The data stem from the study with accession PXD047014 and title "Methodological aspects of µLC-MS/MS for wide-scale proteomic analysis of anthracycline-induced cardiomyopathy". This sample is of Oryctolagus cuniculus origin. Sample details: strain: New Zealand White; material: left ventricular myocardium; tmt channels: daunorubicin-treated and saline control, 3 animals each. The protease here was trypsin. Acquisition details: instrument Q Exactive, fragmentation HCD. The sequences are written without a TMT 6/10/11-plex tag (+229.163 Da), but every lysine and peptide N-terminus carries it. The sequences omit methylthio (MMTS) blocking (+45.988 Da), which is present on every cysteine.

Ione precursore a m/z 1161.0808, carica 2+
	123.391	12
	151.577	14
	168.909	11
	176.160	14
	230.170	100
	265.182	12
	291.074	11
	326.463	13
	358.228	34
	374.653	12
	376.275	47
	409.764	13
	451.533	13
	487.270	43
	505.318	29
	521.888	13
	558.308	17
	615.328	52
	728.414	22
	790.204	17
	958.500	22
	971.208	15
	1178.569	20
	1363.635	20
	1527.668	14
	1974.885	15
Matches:
1. QEAGITEGQGTAGEEEEK	0.99
Molecular formula: C90[13C]8H159N23[15N]2O39
Calculated monoisotopic mass: 2320.1436 Da
Precursor mass error: +1.5 ppm
Intensity explained: 64%
Bond coverage: 9 of 17
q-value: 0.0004
From protein: Density-regulated protein (DENR, G1SUK5)
Measured neutral mass: 2320.147 Da
Labelled peaks:
230.170,cleaved tag
358.228,b1
376.275,y1
487.270,b2
505.318,y2
558.308,b3
615.328,b4
728.414,b5
958.500,b7
1178.569,y9